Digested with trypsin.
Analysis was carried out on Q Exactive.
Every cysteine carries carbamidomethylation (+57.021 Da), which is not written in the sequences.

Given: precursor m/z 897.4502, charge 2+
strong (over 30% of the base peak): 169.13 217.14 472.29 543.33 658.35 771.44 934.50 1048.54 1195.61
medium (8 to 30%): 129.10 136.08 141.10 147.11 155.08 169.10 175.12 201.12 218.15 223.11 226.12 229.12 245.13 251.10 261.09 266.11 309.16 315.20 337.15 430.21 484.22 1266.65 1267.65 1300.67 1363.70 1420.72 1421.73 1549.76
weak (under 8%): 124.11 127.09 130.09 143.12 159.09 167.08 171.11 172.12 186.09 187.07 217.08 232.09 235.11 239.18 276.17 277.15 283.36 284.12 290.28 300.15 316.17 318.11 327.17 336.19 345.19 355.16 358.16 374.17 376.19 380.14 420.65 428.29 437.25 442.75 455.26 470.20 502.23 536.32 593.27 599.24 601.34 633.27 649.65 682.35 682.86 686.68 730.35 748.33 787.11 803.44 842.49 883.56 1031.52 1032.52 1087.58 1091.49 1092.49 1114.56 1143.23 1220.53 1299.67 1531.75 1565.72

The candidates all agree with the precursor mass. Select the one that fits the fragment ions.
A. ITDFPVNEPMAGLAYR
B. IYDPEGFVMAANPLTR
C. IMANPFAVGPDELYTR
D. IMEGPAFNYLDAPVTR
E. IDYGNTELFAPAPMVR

Candidate D, IMEGPAFNYLDAPVTR.

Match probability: 0.99
Assignments:
543.33 y5
1048.54 y9
658.35 y6
217.14 a2
472.29 y4
934.50 y8
771.44 y7
1195.61 y10
1363.70 y12
245.13 b2
175.12 y1
1421.73 y13 isotope
266.11 int EGP-H2O
169.10 int PA
1420.72 y13
1549.76 y14
141.10 int PA-CO
201.12 int VT
1267.65 y11 isotope
226.12 int GPA
136.08 imm(Y)
229.12 int LD
1266.65 y11
261.09 int ME
155.08 int GP
430.21 int PAFN
276.17 y2
455.26 y4-NH3
318.11 int MEG
682.86 y12^2+ isotope
355.16 int EGPA
187.07 int EG
682.35 y12^2+
284.12 int EGP
1531.75 y14-H2O
593.27 int PAFNY
316.17 int PAF
374.17 b3
1032.52 y9-NH3 isotope
277.15 int YL
127.09 int GP-CO
1031.52 y9-NH3
300.15 int LDA